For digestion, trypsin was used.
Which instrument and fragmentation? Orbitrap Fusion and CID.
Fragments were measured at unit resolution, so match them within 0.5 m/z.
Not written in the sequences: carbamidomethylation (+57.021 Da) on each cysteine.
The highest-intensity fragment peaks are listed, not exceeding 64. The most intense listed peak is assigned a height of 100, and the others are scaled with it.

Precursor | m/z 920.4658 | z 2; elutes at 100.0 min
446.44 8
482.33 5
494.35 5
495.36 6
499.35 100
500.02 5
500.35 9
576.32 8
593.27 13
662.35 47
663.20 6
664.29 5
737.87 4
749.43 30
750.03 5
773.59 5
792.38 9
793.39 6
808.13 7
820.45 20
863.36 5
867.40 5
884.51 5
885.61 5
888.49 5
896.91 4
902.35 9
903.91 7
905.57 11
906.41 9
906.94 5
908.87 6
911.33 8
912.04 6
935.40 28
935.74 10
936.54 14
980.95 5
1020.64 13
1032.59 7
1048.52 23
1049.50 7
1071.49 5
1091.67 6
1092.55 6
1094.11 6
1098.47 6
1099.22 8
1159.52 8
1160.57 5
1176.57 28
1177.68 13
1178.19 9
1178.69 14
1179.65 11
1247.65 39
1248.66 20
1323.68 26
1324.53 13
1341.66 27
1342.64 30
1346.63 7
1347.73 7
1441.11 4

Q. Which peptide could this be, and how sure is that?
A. FFAQVAQLDASYPGGLR
ID confidence: 99%
Other candidates: nothing close

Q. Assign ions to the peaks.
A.
499.35: y5+
662.35: y6+
749.43: y7+
820.45: y8+
935.40: y9+
1048.52: y10+
1176.57: y11+
1247.65: y12+
1346.63: y13+
737.87: y14++
773.59: y15++
494.35: b4+
593.27: b5+
792.38: b7+
905.57: b8+
1020.64: b9+
1091.67: b10+
1178.69: b11+
1341.66: b12+
482.33: y5-NH3+
1159.52: y11-NH3+
576.32: b5-NH3+
888.49: b8-NH3+
1323.68: b12-H2O+
911.33: precursor-H2O++
663.20: y6+ iso1
1049.50: y10+ iso1
1177.68: y11+ iso1
1179.65: b11+ iso1
1248.66: y12+ iso1
1324.53: b12-H2O+ iso1
1347.73: y13+ iso1

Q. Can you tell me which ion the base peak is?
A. The annotation at m/z 499.35 is y5+, which stands for the last 5 residues (PGGLR), charge 1+.